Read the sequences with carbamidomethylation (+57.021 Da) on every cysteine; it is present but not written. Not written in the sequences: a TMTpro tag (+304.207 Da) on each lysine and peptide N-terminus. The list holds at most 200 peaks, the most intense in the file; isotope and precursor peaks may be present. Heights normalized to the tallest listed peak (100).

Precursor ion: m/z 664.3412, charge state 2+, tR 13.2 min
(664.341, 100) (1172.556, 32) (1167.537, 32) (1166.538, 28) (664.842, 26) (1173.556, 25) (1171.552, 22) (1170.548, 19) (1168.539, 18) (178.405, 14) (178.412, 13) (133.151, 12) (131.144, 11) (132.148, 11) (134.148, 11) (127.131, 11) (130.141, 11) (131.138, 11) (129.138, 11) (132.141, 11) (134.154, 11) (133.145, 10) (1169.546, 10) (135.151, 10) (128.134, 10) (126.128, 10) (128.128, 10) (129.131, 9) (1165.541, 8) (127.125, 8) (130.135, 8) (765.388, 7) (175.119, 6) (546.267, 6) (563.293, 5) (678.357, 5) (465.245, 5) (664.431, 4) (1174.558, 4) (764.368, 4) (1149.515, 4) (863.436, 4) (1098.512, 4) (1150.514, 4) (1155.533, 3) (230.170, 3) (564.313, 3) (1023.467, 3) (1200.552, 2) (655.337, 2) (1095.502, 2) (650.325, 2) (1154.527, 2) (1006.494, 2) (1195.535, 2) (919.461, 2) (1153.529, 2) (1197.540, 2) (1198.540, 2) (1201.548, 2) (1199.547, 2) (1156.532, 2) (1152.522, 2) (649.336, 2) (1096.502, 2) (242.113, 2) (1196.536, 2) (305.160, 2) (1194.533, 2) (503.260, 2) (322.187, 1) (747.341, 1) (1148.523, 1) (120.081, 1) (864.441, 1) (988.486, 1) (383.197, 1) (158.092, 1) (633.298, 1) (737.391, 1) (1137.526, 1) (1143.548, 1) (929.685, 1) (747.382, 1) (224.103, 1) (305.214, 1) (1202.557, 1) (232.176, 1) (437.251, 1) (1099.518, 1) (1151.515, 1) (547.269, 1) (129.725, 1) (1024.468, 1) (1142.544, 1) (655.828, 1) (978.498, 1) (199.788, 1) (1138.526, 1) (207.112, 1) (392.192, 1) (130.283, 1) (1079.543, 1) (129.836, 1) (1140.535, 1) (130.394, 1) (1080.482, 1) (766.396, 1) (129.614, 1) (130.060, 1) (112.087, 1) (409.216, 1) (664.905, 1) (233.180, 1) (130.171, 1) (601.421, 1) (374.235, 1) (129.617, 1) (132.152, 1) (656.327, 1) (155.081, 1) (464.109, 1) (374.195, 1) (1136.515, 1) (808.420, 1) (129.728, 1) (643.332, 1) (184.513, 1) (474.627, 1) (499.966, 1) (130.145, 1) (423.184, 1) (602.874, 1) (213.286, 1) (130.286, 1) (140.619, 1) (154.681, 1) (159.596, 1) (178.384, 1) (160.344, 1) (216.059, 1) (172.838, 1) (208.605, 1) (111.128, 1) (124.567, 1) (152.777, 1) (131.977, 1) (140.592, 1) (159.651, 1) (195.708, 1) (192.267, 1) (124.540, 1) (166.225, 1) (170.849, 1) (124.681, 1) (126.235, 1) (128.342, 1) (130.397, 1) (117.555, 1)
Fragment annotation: y1 +R = 175.119 | y2 +F = 322.187 | y3 +S = 409.216 | y5 +PG = 563.293 | y6 +S = 650.325 | y7 +N = 764.368 | y8 +V = 863.436 | b1 +C = 465.245 | b2 +V = 564.313 | b3 +N = 678.357 | b4 +S = 765.388 | b6 +PG = 919.461 | b7 +S = 1006.494 | y1-NH3 = 158.092 | y2-NH3 = 305.160 | y3-NH3 = 392.192 | y5-NH3 = 546.267 | y6-NH3 = 633.298 | y7-NH3 = 747.341 | b4-H2O = 747.382 | b7-H2O = 988.486 | a1 = 437.251 | a4 = 737.391 | a7 = 978.498 | p-H2O^2 = 655.337 | p-NH3^2 = 655.828 | p^2 = 664.341 | int SPG-H2O = 224.103 | int SPG = 242.113 | Imm-R-NH3 = 112.087 | Imm-F = 120.081 | whole tag = 305.214 | reporter ion = 126.128 | reporter ion = 127.125 | reporter ion = 127.131 | reporter ion = 128.128 | reporter ion = 128.134 | reporter ion = 129.131 | reporter ion = 129.138 | reporter ion = 130.135 | reporter ion = 130.141 | reporter ion = 130.145 | reporter ion = 131.138 | reporter ion = 131.144 | reporter ion = 132.141 | reporter ion = 132.148 | reporter ion = 132.152 | reporter ion = 133.145 | reporter ion = 133.151 | reporter ion = 134.148 | reporter ion = 134.154 | reporter ion = 135.151 | y5-NH3+i = 547.269 | p-NH3^2+i = 656.327 | p^2+i = 664.842 | b4+i = 766.396 | y8+i = 864.441
Rank 1: CVNSPGSFR
Confidence: firm
Lower-ranked matches: -
Modified residues: only the fixed ones
Precursor error: +0.3 ppm
Share of listed intensity explained: 55%
Bond coverage: 7 of 8

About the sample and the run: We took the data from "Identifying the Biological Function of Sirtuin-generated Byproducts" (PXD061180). The sample was obtained from Homo sapiens. Experimental condition: strain: HCT116; material: cell lysate; extract: soluble fraction after 48-58 °C heat gradient; multiplexed treatments: water control, O-acetyl-ADP-ribose, ADP-ribose, nicotinamide, NAD, AMP (1 mM each). Protease for the digest: trypsin. How were the spectra acquired? On Orbitrap Fusion Lumos, using HCD.